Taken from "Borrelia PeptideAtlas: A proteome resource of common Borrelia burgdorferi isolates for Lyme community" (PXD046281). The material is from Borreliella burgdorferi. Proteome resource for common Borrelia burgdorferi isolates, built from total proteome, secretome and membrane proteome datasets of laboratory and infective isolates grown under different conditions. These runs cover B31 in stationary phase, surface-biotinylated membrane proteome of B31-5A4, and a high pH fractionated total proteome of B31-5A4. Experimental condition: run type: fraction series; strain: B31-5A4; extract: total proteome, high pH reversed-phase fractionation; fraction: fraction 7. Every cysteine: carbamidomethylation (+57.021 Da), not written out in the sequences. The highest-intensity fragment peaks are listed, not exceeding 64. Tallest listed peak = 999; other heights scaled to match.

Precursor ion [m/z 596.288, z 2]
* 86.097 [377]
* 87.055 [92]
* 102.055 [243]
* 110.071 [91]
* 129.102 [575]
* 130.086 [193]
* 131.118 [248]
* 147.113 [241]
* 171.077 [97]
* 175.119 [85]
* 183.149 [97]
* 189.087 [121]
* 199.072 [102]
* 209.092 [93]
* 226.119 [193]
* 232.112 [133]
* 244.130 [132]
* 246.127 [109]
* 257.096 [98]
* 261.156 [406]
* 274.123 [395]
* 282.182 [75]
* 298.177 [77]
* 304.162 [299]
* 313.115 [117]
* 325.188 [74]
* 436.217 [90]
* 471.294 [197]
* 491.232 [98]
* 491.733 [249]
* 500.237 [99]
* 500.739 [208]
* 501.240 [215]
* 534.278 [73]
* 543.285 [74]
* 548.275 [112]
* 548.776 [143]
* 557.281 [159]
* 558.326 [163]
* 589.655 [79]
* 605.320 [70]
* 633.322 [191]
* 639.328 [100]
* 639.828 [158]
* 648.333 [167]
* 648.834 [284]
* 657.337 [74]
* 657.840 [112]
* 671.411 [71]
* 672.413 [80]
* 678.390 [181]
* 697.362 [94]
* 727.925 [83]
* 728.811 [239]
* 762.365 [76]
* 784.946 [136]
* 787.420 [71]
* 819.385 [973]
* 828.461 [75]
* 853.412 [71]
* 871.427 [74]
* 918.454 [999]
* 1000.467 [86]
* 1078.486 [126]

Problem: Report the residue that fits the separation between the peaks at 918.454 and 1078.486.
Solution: Taking the difference yields 160.032, in agreement with cysteine (C) with carbamidomethylation, residue mass 160.031.

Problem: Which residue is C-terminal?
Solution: Arginine, R.

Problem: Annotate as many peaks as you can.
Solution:
mz,ion
175.119,y1
304.162,y2
633.322,y5
762.365,y6
819.385,y7
918.454,y8
1078.486,y9
274.123,b2
246.127,a2
86.097,Imm-L/I
102.055,Imm-E

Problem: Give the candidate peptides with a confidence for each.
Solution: LCVGETLDER
Match confidence: firm

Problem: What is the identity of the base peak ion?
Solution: mz=918.454; ion=y8; description=the last 8 residues (VGETLDER), charge 1+

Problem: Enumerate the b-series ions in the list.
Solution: b2.

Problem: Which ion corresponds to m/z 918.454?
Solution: m/z 918.454 is assigned as y8, that is, the last 8 residues (VGETLDER), charge 1+.